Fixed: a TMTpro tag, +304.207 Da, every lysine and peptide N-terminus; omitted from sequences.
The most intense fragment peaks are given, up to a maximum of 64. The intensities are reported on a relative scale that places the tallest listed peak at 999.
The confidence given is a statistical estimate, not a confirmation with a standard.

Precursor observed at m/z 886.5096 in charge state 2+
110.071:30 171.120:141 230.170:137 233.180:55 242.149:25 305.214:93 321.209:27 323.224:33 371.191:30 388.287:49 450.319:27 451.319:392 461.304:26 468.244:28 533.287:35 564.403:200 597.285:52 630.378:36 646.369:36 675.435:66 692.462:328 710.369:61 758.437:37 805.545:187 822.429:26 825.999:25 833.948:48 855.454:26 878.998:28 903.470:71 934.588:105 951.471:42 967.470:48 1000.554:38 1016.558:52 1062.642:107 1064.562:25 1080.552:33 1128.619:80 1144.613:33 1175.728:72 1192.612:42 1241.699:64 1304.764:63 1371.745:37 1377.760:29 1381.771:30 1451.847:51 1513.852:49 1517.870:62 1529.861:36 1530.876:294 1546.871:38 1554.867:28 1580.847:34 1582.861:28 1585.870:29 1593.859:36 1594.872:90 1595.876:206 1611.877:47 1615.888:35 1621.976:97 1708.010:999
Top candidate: M[Dioxidation]ELQEIQLK
Posterior probability: 0.45
Close rivals: M[Dioxidation]EIQEIQLK, 0.45
Observed mass: 1771.005 Da
Peak labels, taking the likeliest candidate:
305.214	whole tag
371.191	int. ELQ
451.319	y(1)
468.244	b(1)
564.403	y(2)
597.285	b(2)
675.435	y(3)-NH3
692.462	y(3)
710.369	b(3)
805.545	y(4)
934.588	y(5)
967.470	b(5)
1062.642	y(6)
1080.552	b(6)
1175.728	y(7)
1304.764	y(8)

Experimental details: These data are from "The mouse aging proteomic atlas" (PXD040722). Taxon: Mus musculus. The sample: strain: C57BL/6J; genotype: wild type; mixed in run: ages 6, 15, 24 and 30 months. The protein sample was treated with trypsin for digestion. Mass spectrometer used: Orbitrap Fusion Lumos.